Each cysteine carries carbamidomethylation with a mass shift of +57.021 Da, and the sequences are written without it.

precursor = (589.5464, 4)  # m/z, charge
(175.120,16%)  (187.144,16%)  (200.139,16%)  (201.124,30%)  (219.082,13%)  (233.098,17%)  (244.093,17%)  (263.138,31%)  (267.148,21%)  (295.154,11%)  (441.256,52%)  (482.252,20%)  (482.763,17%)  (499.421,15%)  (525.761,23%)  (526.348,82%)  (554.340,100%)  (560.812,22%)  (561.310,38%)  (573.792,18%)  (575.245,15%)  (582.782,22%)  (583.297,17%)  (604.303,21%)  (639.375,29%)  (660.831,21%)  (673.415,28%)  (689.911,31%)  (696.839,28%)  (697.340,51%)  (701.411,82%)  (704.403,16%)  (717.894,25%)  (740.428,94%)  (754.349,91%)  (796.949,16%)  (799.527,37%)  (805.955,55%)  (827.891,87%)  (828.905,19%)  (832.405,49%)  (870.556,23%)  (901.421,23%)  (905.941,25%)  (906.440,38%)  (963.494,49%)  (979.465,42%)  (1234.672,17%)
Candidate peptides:
#1 RGIGGIFFDDLNSPSKEEAFR (confidence 90%)
Modified residues: none
Molecular formula: C105H159N29O33
Theoretical neutral mass: 2354.1655 Da
Share of listed intensity explained: 39%
Ions assigned: 554.340 = b6; 754.349 = y13++; 827.891 = y14++; 701.411 = b7; 441.256 = b5; 963.494 = b9; 696.839 = b13++; 673.415 = a7; 901.421 = y15++; 525.761 = y9++; 582.782 = y10++; 482.252 = b9++; 573.792 = y10-H2O++; 175.120 = y1

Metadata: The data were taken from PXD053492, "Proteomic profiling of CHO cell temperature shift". Source species: Cricetulus griseus. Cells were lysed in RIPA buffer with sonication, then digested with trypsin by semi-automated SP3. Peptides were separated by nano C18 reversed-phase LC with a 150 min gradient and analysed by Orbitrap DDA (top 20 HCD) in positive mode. Proteolytic enzyme: trypsin. Spectra from Orbitrap Eclipse, fragmentation method HCD.